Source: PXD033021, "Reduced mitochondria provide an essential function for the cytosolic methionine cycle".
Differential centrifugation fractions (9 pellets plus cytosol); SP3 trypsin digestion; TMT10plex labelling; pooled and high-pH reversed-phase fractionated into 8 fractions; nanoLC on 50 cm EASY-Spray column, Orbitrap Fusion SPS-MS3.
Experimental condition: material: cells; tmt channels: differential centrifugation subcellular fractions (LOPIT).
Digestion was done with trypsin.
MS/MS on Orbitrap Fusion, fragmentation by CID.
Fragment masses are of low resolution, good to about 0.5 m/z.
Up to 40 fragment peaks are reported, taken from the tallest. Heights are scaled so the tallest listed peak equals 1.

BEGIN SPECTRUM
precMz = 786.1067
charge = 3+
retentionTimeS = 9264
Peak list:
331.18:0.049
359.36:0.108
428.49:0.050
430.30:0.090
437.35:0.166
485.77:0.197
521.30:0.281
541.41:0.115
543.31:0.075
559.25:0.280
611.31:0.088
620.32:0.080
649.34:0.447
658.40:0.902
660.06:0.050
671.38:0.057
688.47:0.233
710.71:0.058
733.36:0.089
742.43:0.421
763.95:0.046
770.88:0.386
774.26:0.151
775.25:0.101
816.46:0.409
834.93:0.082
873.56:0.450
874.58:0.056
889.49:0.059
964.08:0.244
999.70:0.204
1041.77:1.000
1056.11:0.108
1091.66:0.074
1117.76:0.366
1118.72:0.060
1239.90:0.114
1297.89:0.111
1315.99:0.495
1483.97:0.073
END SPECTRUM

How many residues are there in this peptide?
The peptide has 20 residues.

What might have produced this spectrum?
1. (+229.16)-TPLFQGPAPTPMFAQLALAR | firm

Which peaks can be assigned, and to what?
359.36 [y3]; 430.30 [y4]; 543.31 [y5]; 671.38 [y6]; 889.49 [y8]; 1117.76 [y10]; 559.25 [y10++]; 1315.99 [y12]; 658.40 [y12++]; 1483.97 [y14]; 770.88 [y15++]; 331.18 [b1]; 428.49 [b2]; 541.41 [b3]; 688.47 [b4]; 816.46 [b5]; 873.56 [b6]; 437.35 [b6++]; 485.77 [b7++]; 1041.77 [b8]; 521.30 [b8++]; 1239.90 [b10]; 620.32 [b10++]; 964.08 [b16++]; 999.70 [b17++]; 1056.11 [b18++]; 1091.66 [b19++]; 733.36 [y14-H2O++]; 611.31 [b10-H2O++]; 660.06 [b11-H2O++]; 742.43 [y7 or y14++]; 834.93 [y16++ or b14-H2O++]; 874.58 [b6 isotope]; 1118.72 [y10 isotope]